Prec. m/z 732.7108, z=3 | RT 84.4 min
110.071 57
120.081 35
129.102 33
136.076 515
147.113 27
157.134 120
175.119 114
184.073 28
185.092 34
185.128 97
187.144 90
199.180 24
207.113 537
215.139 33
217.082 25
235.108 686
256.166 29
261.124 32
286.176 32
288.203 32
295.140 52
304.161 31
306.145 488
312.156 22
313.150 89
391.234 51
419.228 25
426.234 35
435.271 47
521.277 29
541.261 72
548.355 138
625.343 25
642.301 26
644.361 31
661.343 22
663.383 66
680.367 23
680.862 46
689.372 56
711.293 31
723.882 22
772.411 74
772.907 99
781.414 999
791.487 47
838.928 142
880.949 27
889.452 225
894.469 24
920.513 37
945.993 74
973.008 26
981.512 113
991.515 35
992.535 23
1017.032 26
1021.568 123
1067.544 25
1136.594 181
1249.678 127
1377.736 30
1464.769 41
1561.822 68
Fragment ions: y1 +R = 175.119, y2 +I = 288.203, y3 +F = 435.271, y4 +L = 548.355, y5 +D = 663.383, y7 +EK = 920.513, y8 +T = 1021.568, y9 +D = 1136.594, y10 +L = 1249.678, y10(2+) = 625.343, y11 +Q = 1377.736, y11(2+) = 689.372, y12 +S = 1464.769, y13 +P = 1561.822, y13(2+) = 781.414, y14(2+) +D = 838.928, y15(2+) +T = 889.452, y16(2+) +L = 945.993, y17(2+) +A = 981.512, y18(2+) +A = 1017.032, b2 +YA = 235.108, b3 +A = 306.145, b4 +L = 419.228, y11-H2O(2+) = 680.367, y11-NH3(2+) = 680.862, y12-H2O(2+) = 723.882, y13-H2O(2+) = 772.411, y13-NH3(2+) = 772.907, a2 = 207.113, a4 = 391.234, AL-CO internal = 157.134, PS internal = 185.092, AL internal = 185.128, LT-CO internal = 187.144, LT internal = 215.139, TD internal = 217.082, AAL internal = 256.166, ALT internal = 286.176, PSQ-H2O internal = 295.140, PSQ internal = 313.150, PSQL internal = 426.234, PSQLD internal = 541.261, Imm-F = 120.081, Imm-Y = 136.076
First choice: YAALTDPSQLDTEKDLFIR
How sure: confident, 99%
Lower-ranked matches: nothing close
Elemental formula: C98H154N24O33; Theoretical neutral mass: 2195.1110 Da; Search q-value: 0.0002; Source protein: Heat shock protein 90 (A0A0F7SUB3); Order not fixed by the main ion series: E13-K14

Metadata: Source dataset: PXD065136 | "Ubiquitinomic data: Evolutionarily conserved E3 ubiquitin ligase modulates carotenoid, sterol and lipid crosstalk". The sample material stems from Phaffia rhodozyma. The study asks how the E3 ubiquitin ligase PTR1 regulates carotenoid, sterol and lipid metabolism in the astaxanthin-producing yeast Xanthophyllomyces dendrorhous. Ubiquitinated peptides from wild-type strain CBS 6938 cells were compared with those from a PTR1-disrupted mutant. Conditions of this sample: strain: CBS 6938; material: cells; time: 12 h culture; extract: K-ε-GG ubiquitin remnant peptide enrichment. Protease used: trypsin. These are HCD spectra acquired on Q Exactive HF-X.